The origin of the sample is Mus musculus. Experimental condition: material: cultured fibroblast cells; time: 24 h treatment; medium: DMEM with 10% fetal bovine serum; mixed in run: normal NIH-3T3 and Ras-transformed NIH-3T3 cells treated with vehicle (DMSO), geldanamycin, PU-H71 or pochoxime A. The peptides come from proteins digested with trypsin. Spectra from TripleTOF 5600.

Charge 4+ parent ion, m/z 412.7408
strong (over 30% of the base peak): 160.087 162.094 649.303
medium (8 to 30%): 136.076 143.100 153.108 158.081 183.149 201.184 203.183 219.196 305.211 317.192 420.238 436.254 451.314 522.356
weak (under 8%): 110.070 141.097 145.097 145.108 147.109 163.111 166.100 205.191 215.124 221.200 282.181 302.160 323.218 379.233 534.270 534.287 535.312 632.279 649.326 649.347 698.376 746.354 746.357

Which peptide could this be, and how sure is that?
(itraq8)-DNDPPIAVAK(itraq8)
Match probability: 99%
Not ruled out: none

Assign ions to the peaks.
305.211: whole tag | 420.238: b1 | 451.314: y1 | 522.356: y2 | 534.287: b2 | 632.279: b3-NH3 | 649.303: b3 | 746.357: b4

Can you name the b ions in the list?
b1, b2, b3 and b4.